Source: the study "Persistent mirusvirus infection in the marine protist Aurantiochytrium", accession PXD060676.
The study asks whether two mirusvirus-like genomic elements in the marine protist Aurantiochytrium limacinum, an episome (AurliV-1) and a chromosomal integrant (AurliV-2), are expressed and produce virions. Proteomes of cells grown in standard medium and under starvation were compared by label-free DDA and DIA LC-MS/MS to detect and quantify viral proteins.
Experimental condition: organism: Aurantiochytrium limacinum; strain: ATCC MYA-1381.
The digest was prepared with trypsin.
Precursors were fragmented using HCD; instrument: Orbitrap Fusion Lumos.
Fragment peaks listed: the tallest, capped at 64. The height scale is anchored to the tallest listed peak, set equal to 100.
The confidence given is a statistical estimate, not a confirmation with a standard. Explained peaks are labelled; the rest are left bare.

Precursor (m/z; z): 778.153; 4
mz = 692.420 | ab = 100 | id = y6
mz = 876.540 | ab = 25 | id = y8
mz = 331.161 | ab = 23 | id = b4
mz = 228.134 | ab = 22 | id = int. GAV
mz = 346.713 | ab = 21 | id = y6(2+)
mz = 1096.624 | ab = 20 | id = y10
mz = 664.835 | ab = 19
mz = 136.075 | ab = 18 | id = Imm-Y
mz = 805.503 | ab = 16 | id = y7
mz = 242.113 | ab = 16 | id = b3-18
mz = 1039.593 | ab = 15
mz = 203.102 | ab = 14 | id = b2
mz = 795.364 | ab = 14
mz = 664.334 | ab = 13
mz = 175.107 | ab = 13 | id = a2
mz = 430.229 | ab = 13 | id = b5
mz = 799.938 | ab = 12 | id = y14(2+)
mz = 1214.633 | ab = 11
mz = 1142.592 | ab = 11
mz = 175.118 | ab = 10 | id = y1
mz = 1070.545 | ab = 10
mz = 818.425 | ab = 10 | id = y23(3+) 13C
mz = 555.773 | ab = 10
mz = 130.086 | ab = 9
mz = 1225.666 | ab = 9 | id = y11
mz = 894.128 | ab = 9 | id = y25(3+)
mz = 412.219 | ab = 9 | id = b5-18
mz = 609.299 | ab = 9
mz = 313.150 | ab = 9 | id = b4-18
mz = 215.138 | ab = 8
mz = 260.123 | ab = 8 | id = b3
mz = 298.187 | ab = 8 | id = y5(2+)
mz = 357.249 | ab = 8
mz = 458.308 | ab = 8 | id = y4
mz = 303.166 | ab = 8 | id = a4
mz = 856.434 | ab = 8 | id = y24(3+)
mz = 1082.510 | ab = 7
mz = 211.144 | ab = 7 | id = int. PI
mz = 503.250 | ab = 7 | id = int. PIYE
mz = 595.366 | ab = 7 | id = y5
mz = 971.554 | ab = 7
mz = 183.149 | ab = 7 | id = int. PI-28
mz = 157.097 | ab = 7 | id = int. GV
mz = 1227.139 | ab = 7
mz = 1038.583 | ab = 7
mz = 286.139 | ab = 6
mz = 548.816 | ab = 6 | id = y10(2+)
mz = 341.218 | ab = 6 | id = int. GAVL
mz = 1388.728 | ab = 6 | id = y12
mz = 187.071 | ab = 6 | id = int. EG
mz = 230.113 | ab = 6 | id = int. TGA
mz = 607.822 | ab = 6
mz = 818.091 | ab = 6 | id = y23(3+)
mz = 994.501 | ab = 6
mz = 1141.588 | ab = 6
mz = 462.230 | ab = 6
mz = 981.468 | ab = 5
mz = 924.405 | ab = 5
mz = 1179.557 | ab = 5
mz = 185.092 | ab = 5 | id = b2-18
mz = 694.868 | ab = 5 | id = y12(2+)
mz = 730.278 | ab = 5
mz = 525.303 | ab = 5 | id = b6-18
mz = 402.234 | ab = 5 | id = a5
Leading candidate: TTGAVLDSGDGVTHTVPIYEGYALPHAVLR
Probability: 0.99
Next best: -
PTMs: none | Calculated monoisotopic mass: 3108.5880 Da | Matched intensity: 70%